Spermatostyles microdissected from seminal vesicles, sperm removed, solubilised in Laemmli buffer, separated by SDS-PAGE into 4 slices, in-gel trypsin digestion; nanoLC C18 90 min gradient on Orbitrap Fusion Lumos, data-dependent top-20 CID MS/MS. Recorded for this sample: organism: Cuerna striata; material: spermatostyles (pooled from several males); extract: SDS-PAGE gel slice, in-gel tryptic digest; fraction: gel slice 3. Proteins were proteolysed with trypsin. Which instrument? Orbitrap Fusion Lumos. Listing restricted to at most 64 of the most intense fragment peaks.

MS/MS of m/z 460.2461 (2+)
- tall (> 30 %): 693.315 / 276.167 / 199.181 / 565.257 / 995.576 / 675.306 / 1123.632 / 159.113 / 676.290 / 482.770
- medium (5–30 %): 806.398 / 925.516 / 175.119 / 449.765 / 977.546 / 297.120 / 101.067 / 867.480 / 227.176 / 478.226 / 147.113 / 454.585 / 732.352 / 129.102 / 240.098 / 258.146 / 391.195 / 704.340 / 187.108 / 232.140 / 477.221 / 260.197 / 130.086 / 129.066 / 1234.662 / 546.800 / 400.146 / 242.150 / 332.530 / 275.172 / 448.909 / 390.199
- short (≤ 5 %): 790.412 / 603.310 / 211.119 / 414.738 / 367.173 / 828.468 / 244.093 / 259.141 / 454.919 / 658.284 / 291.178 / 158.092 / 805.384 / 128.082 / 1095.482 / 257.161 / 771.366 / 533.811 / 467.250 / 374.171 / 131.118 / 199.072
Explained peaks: y1 = 175.119, y2 = 276.167, y3 = 391.195, y4 = 478.226, y5 = 565.257, y6 = 693.315, y7 = 806.398, b2 = 227.176, y1-17 = 158.092, y2-17 = 259.141, y3-17 = 374.171, y6-18 = 675.306, y6-17 = 676.290, a2 = 199.181, internal LQ = 242.150
First choice: LLQSSDTR (prob. 99%)
Calculated monoisotopic mass: 918.4771 Da; Precursor mass error: +0.6 ppm; Share of listed intensity explained: 49%; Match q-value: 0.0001; Source protein: Armadillo repeat-containing domain-containing protein (g.29962, A0A1B6G3K0); Precursor neutral mass: 918.478 Da; Order not shown by the fragments: none